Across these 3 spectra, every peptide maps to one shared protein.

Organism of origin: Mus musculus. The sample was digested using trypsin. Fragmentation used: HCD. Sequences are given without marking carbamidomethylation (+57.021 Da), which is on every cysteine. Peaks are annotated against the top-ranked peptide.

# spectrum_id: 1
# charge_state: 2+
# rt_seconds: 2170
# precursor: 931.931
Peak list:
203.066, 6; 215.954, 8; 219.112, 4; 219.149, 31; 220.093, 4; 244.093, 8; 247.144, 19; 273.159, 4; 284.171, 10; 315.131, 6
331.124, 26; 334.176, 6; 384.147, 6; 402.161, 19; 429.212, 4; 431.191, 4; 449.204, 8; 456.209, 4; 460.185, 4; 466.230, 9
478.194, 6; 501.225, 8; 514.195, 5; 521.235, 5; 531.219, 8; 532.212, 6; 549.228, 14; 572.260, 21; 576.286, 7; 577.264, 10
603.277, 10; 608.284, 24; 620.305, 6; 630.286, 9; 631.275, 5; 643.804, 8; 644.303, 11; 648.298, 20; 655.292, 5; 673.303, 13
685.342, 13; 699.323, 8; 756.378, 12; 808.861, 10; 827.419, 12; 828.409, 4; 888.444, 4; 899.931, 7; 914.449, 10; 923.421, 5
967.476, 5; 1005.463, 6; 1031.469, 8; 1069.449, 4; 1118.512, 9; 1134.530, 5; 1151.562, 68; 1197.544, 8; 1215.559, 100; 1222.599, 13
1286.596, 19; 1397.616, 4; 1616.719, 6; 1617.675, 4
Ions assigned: 284.171 -> y2; 572.260 -> y4; 685.342 -> y5; 756.378 -> y6; 827.419 -> y7; 1031.469 -> y9; 1118.512 -> y10; 1215.559 -> y11; 608.284 -> y11 2+; 1286.596 -> y12; 643.804 -> y12 2+; 1616.719 -> y15; 808.861 -> y15 2+; 247.144 -> b2; 334.176 -> b3; 449.204 -> b4; 577.264 -> b5; 648.298 -> b6; 967.476 -> y9-CH4SO; 1151.562 -> y11-CH4SO; 1197.544 -> y11-H2O; 576.286 -> y11-CH4SO 2+; 1222.599 -> y12-CH4SO; 1397.616 -> y13-NH3; 699.323 -> y13-NH3 2+; 431.191 -> b4-H2O; 630.286 -> b6-H2O; 631.275 -> b6-NH3; 219.149 -> a2; 620.305 -> a6; 899.931 -> p-CH4SO 2+; 923.421 -> p-NH3 2+; 203.066 -> internal SD; 244.093 -> internal DQ; 315.131 -> internal DQA; 331.124 -> internal SDQ; 402.161 -> internal SDQA; 460.185 -> internal PSGM[Oxidation]A; 531.219 -> internal PSGM[Oxidation]AA; 644.303 -> y12 2+ iso1
Suggested sequence: FVSDQAPSGM[Oxidation]AALCQHK - very strong

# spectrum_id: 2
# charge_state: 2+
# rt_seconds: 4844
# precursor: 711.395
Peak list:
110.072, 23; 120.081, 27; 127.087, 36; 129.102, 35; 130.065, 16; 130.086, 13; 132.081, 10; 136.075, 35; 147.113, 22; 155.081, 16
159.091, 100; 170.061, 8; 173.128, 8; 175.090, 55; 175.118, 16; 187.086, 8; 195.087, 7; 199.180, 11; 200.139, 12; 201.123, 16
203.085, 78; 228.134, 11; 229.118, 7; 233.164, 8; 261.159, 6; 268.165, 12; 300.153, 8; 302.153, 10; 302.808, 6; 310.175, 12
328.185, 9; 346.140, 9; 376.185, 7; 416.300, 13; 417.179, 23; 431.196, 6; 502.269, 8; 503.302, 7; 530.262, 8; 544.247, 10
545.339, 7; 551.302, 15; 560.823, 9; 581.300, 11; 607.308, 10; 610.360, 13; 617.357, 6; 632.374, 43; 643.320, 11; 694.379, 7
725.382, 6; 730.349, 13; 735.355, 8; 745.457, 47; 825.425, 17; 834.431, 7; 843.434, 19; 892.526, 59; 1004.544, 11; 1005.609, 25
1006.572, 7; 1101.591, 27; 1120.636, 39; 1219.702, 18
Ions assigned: 147.113 -> y1; 416.300 -> y3; 545.339 -> y4; 632.374 -> y5; 745.457 -> y6; 892.526 -> y7; 1005.609 -> y8; 503.302 -> y8 2+; 1120.636 -> y9; 560.823 -> y9 2+; 1219.702 -> y10; 610.360 -> y10 2+; 203.085 -> b2; 302.153 -> b3; 417.179 -> b4; 530.262 -> b5; 129.102 -> y1-H2O; 130.086 -> y1-NH3; 175.090 -> a2; 502.269 -> a5; 173.128 -> internal LS-CO; 201.123 -> internal LS; 229.118 -> internal DL; 233.164 -> internal LF-CO; 261.159 -> internal LF; 328.185 -> internal VDL; 346.140 -> internal MVD; 376.185 -> internal DLF; 120.081 -> F immonium
Suggested sequence: AMVDLFLSELRK - very strong

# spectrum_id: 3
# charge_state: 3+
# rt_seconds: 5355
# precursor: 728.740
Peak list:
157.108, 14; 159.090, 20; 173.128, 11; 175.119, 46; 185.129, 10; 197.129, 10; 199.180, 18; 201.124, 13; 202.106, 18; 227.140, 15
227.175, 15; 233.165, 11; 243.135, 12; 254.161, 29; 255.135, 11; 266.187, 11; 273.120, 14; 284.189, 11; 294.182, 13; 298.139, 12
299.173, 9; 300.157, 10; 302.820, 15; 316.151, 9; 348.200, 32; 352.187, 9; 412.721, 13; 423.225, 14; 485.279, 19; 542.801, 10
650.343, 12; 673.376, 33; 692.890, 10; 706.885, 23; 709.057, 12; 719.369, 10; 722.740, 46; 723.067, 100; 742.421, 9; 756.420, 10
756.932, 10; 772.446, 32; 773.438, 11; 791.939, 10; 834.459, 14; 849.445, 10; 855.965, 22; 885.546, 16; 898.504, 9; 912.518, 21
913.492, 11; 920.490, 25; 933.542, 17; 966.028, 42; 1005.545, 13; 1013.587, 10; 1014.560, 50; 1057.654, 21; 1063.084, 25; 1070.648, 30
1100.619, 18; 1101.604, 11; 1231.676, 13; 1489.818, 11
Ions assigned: 175.119 -> y1; 673.376 -> y5; 772.446 -> y6; 1013.587 -> y8; 1100.619 -> y9; 1489.818 -> y12; 966.028 -> y16 2+; 1014.560 -> y17 2+; 254.161 -> b2; 348.200 -> b6 2+; 412.721 -> b7 2+; 542.801 -> b9 2+; 650.343 -> b11 2+; 706.885 -> b12 2+; 756.420 -> b13 2+; 791.939 -> b14 2+; 855.965 -> b15 2+; 912.518 -> b16 2+; 1005.545 -> b17 2+; 157.108 -> y1-H2O; 920.490 -> b8-NH3; 722.740 -> p-H2O 3+; 723.067 -> p-NH3 3+; 243.135 -> internal EL; 299.173 -> internal VAQ; 159.090 -> W immonium
Suggested sequence: RPGLRDELFSQLVAQLWR - very strong

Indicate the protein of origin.
Myosin XVB (Myo15b, I7HPW8).